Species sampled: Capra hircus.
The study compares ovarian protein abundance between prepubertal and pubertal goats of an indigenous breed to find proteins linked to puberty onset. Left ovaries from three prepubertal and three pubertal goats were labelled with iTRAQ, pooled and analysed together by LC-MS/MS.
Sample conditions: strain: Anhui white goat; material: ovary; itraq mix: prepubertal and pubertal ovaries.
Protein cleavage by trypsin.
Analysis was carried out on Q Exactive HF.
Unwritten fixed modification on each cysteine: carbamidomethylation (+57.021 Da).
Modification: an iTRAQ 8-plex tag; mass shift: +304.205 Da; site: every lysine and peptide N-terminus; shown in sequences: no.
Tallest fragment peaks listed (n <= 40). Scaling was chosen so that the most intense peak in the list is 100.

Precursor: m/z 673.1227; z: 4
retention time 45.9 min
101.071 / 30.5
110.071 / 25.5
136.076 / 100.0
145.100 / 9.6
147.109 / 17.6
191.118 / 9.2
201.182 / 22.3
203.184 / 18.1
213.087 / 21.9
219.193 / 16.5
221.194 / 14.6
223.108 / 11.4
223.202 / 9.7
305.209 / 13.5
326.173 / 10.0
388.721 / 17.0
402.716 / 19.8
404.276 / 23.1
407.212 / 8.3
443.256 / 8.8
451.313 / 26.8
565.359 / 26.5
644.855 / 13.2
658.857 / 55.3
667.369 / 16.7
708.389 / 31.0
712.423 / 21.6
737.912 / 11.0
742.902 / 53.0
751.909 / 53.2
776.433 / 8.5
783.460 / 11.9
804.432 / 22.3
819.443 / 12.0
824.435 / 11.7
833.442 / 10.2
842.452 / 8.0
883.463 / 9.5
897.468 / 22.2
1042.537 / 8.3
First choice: VAQGIREEEVSYQLAFNK
Conf.: 99%
Share of listed intensity explained: 58%; Backbone bonds with an ion: 10 of 17; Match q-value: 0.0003; Residues the ladder does not order: A2-E9
Explained peaks:
mz,ion
451.313,y1 +K
565.359,y2 +N
712.423,y3 +F
783.460,y4 +A
404.276,b1 +V
658.857,b9^2
708.389,b10^2 +V
751.909,b11^2 +S
833.442,b12^2 +Y
897.468,b13^2 +Q
742.902,b11-H2O^2
824.435,b12-H2O^2
101.071,imm. Q
136.076,imm. Y
305.209,intact tag